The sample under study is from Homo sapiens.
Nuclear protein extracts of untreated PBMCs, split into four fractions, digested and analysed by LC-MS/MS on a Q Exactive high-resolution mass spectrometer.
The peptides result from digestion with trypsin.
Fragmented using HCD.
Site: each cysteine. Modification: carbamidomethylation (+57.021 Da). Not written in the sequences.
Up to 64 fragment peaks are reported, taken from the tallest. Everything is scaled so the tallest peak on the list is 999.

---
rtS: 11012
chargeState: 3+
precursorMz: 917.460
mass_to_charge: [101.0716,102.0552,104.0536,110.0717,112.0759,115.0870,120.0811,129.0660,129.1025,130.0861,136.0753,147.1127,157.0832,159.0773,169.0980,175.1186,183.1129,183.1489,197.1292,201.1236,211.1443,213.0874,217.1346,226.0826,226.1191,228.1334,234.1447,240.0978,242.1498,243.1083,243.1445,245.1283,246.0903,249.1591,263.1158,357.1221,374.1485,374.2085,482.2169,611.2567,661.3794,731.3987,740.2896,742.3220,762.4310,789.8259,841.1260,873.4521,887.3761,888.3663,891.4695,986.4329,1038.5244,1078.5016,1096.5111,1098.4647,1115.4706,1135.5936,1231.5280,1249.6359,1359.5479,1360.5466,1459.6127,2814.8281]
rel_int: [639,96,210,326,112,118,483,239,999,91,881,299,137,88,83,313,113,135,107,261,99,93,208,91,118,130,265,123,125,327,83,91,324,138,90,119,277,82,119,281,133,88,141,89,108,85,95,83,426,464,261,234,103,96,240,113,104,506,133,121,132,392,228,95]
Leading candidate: EQNKPDSSPLYIQNPFETSLNISK isolated at M+1
Confidence: likely
Not ruled out: EQNKPDSSPLYIQ[Deamidated]NPFETSLNISK, long shot
Source protein: Poly(A) RNA polymerase, mitochondrial (MTPAP, Q9NVV4)
Ions assigned (best match): 101.0716 -> imm Q | 102.0552 -> a1 | 120.0811 -> imm F | 129.1025 -> y1-H2O | 130.0861 -> y1-NH3 | 136.0753 -> imm Y | 147.1127 -> y1 | 234.1447 -> y2 | 240.0978 -> b2-H2O | 374.2085 -> PLY internal | 661.3794 -> y6 | 762.4310 -> y7 | 873.4521 -> y8-H2O | 891.4695 -> y8 | 1038.5244 -> y9 | 1078.5016 -> b10-H2O | 1096.5111 -> b10 | 1135.5936 -> y10 | 1249.6359 -> y11
Looks chimeric with: MNQVEDEVFEEFCR/2 at m/z 916.38, with 175.1186 -> y1 | 246.0903 -> b2 | 374.1485 -> b3 | 482.2169 -> y3 | 611.2567 -> y4 | 986.4329 -> y7 | 1115.4706 -> y8 | 1359.5479 -> y10